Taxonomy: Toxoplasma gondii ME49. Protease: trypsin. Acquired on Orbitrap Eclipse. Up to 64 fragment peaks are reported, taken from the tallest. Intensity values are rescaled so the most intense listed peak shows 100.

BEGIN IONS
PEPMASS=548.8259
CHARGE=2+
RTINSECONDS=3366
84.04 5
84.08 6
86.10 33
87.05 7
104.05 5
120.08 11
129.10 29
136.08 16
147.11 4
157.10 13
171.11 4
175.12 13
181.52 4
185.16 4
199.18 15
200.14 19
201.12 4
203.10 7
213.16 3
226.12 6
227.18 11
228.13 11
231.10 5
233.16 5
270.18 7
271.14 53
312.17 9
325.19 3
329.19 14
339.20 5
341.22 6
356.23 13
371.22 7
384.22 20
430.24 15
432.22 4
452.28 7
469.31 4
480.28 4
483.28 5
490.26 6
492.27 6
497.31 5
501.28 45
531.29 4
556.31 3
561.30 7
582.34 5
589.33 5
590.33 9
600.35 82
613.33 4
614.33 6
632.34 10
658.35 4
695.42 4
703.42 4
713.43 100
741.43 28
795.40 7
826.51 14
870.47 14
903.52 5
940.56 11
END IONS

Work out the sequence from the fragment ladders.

The precursor at m/z 548.8259, charge 2+, has a neutral mass of 1095.637 Da.

Here is the y series, read from the C-terminus and starting from water plus a proton (19.018):
y1 175.12: +156.10 = R
y3 329.19: +154.07 = tentatively G + P, order unknown
y4 430.24: +101.05 = T
y5 501.28: +71.04 = A
y6 600.35: +99.07 = V
y7 713.43: +113.08 = L/I
y8 826.51: +113.08 = L/I
y9 940.56: +114.05 = N
End of the y ladder to MH+: 156.08 = tentatively R, or G + V, order unknown

b ladder (N-terminus first), start = proton (1.007):
b 157.10: +156.09 = tentatively R, or G + V, order unknown
b 271.14: +114.04 = N
b 384.22: +113.08 = L/I
b 497.31: +113.09 = L/I

The steps fix [156.09 Da]NLLVAT[154.07 Da]R, where a mass stands for residues that they leave open. L is written for L/I.

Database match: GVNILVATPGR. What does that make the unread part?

156.09 = GV (calculated 156.090)
154.07 = PG (calculated 154.074)
Calculated mass 1095.640 Da; observed 1095.637 Da.

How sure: high, 99%
Marked peaks: 175.12: y1, 329.19: y3, 430.24: y4, 501.28: y5, 600.35: y6, 713.43: y7, 826.51: y8, 940.56: y9, 157.10: b2, 271.14: b3, 384.22: b4, 497.31: b5, 312.17: y3-NH3, 582.34: y6-H2O, 695.42: y7-H2O, 480.28: b5-NH3, 129.10: a2, 356.23: a4, 469.31: a5, 171.11: internal-VA, 185.16: internal-LV-CO, 199.18: internal-IL-CO, 200.14: internal-NI-CO, 213.16: internal-LV, 227.18: internal-IL, 228.13: internal-NI, 341.22: internal-NIL, 86.10: L/I immonium, 87.05: N immonium